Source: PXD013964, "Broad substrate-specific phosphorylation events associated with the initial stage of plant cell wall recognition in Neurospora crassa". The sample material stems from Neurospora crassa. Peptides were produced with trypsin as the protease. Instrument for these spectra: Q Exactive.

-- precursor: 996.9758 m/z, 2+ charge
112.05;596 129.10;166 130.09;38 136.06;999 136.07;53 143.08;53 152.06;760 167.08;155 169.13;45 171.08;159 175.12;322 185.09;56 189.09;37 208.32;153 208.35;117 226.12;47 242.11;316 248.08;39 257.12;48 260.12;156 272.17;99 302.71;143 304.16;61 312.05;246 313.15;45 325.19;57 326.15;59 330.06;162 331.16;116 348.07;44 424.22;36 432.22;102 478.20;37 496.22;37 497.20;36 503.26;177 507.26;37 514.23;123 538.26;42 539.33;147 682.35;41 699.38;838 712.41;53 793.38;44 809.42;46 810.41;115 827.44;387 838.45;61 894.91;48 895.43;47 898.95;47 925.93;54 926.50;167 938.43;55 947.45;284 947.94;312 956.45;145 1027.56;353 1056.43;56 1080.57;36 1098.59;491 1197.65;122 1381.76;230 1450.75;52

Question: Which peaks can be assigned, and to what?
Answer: 175.12 (y1 +R); 304.16 (y2 +E); 432.22 (y3 +Q); 503.26 (y4 +A); 699.38 (y6 +PV); 827.44 (y7 +Q); 926.50 (y8 +V); 1027.56 (y9 +T); 1098.59 (y10 +A); 1197.65 (y11 +V); 1381.76 (y13 +PS); 189.09 (b2 +TS); 260.12 (b3 +A); 331.16 (b4 +A); 682.35 (y6-NH3); 809.42 (y7-H2O); 810.41 (y7-NH3); 1080.57 (y10-H2O); 1450.75 (y14-H3PO4); 171.08 (b2-H2O); 242.11 (b3-H2O); 313.15 (b4-H2O); 514.23 (b6-H3PO4); 143.08 (internal AA); 167.08 (internal PS-H2O); 185.09 (internal PS); 226.12 (internal QP); 257.12 (internal AAN); 325.19 (internal VQP)

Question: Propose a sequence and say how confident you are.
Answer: TSAANS[Phospho]PSVATVQPVAQER [very strong, 99%]

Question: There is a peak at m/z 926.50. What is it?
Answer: At m/z 926.50 the ion is y8, which denotes the last 8 residues (VQPVAQER), charge 1+.

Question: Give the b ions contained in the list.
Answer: b2, b3 and b4.

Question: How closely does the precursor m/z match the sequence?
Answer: Calculated m/z: 996.9730; error: +2.9 ppm.